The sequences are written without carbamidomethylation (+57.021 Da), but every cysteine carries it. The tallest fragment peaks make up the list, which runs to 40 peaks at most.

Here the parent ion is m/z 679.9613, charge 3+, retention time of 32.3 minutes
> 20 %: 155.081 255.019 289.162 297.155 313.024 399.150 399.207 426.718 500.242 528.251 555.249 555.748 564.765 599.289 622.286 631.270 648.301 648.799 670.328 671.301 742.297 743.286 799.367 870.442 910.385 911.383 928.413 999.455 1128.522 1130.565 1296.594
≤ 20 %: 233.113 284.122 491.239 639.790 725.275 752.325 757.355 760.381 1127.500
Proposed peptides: {"PGEDSAGQ[Deamidated]PAQAEEAAEHSR": "leaning", "PGEDSAGQPAQ[Deamidated]AEEAAEHSR": "doubtful", "PGEDSAGQPAQAEEAAEHSR isolated at M+1": "doubtful"}
Protein's organism: Homo sapiens
Measured neutral mass: 2036.862 Da
Annotation for the first candidate:
155.081  b(2)
284.122  b(3)
297.155  int(PAQ)
399.150  b(4)
399.207  y(3)
528.251  y(4)
555.249  y(10)-H2O 2+
555.748  y(10)-NH3 2+
599.289  y(5)
639.790  y(12)-NH3 2+
648.301  y(12) 2+
648.799  y(12) 2+ M+1
670.328  y(6)
725.275  b(8)-H2O
743.286  b(8)
799.367  y(7)
910.385  y(8)-H2O
911.383  b(10)
928.413  y(8)
999.455  y(9)
1127.500  y(10)

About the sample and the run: Species of origin: Homo sapiens. Proteins were digested with trypsin. Fragmented using HCD.